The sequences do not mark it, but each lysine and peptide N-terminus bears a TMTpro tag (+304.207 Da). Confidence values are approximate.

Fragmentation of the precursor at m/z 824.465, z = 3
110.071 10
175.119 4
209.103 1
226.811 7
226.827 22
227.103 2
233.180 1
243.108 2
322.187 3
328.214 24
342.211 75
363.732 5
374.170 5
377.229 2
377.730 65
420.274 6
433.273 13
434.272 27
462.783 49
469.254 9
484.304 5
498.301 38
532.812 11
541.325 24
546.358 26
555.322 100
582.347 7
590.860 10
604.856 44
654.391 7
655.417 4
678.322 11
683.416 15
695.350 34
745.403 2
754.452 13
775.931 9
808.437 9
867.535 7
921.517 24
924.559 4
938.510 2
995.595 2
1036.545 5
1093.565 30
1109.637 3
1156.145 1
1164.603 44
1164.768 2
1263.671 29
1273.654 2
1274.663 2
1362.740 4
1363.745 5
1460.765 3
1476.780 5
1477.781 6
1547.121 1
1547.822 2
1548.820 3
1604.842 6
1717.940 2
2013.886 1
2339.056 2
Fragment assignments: 175.119 [y1 +R] | 322.187 [y2 +F] | 469.254 [y3 +F] | 695.350 [y5 +PE] | 808.437 [y6 +I] | 921.517 [y7 +L] | 1036.545 [y8 +D] | 1093.565 [y9 +G] | 1164.603 [y10 +A] | 1263.671 [y11 +V] | 1362.740 [y12 +V] | 1476.780 [y13 +N] | 1547.822 [y14 +A] | 1604.842 [y15 +G] | 1717.940 [y16 +L] | 433.273 [b1 +Q] | 546.358 [b2 +L] | 683.416 [b3 +H] | 342.211 [b3^2] | 754.452 [b4 +A] | 377.730 [b4^2] | 867.535 [b5 +L] | 434.272 [b5^2] | 924.559 [b6 +G] | 462.783 [b6^2] | 995.595 [b7 +A] | 498.301 [b7^2] | 1109.637 [b8 +N] | 555.322 [b8^2] | 604.856 [b9^2 +V] | 654.391 [b10^2 +V] | 775.931 [b13^2 +AGD] | 678.322 [y5-NH3] | 655.417 [a3] | 209.103 [HA internal] | 227.103 [PE internal] | 243.108 [GAN internal] | 374.170 [PEF internal] | 110.071 [immonium H] | 1363.745 [y12 iso1] | 1477.781 [y13 iso1] | 1548.820 [y14 iso1]
Putative peptide: QLHALGANVVAGDLIPEFFR [99%]
Mods: only the fixed ones | Molecular formula: C108[13C]7H180N28[15N]2O30 | Theoretical neutral mass: 2470.3657 Da | Share of listed intensity explained: 84% | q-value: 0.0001 | From protein: Putative methyltransferase (Bd1701, Q6MMD4) | Protein positions: 42-61 | Residues whose order the peaks leave open: P16-E17

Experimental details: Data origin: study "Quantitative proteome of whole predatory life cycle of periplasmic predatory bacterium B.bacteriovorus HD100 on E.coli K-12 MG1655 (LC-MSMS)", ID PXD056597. The specimen is from Bdellovibrio bacteriovorus HD100. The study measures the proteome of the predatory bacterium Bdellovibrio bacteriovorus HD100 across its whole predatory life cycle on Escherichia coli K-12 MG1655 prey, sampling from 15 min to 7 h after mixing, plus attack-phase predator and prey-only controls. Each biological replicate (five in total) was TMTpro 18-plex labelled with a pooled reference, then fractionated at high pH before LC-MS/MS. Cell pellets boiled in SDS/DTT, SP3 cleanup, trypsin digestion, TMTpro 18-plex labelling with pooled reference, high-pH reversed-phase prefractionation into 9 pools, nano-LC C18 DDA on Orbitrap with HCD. Cleaved with trypsin. The instrument was Orbitrap Fusion Lumos.